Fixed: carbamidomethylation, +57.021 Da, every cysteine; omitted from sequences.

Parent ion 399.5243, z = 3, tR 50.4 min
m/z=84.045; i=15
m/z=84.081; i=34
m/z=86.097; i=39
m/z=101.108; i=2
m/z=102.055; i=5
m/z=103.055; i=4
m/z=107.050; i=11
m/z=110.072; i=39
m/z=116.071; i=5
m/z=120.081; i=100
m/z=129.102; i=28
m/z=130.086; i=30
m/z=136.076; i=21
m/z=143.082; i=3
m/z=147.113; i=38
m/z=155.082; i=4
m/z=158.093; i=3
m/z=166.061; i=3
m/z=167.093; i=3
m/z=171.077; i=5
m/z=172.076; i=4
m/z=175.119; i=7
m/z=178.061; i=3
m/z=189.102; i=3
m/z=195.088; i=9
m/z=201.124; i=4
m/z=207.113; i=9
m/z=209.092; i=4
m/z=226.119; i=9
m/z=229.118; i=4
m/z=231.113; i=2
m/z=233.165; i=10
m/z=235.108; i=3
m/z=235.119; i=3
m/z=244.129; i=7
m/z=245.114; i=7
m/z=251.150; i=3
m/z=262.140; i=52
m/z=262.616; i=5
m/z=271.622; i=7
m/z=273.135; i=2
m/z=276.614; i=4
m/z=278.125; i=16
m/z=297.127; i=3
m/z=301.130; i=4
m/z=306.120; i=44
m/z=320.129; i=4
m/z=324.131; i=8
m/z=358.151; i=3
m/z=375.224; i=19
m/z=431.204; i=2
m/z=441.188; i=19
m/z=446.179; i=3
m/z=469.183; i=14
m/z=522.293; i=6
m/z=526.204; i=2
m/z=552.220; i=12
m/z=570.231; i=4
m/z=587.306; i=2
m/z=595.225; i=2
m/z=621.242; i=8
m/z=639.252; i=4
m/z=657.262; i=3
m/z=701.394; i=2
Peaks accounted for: 147.11 is y1 | 262.14 is y2 | 375.22 is y3 | 522.29 is y4 | 324.13 is b3 | 129.10 is y1-18 | 130.09 is y1-17 | 244.13 is y2-18 | 245.11 is y2-17 | 306.12 is b3-18 | 469.18 is b4-18 | 570.23 is b5-18 | 657.26 is b6-18 | 102.06 is a1 | 167.09 is internal-GH-28 | 195.09 is internal-GH | 201.12 is internal-ID-28 | 207.11 is internal-SF-28 | 229.12 is internal-ID | 235.11 is internal-SF | 273.14 is internal-HY-28 | 301.13 is internal-HY | 358.15 is internal-GHY | 84.05 is imm(E-18) | 84.08 is imm(K-17) | 86.10 is imm(L/I) | 101.11 is imm(K) | 110.07 is imm(H) | 120.08 is imm(F) | 136.08 is imm(Y)
Proposed sequence: EGHYTSFIDK
Match confidence: very high, 99%
Elemental formula: C54H77N13O18
Calculated monoisotopic mass: 1195.5510 Da
Explained intensity: 75%
Cleavages seen: 5 of 9
Protein match: Uncharacterized epimerase/dehydratase SAV0553 (SAV0553, Q99W56)
Location: 197-206
Order not shown by the fragments: E1-H3, Y4-S6

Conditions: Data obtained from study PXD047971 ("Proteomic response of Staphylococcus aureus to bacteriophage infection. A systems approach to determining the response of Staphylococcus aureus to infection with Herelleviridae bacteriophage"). This sample is of Staphylococcus aureus origin. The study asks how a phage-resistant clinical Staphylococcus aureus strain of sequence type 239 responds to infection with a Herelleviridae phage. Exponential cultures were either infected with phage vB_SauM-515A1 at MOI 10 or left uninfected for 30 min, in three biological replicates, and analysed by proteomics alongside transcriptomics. Peptides were generated by digestion with trypsin. The mass spectrometer used for acquisition was Q Exactive HF.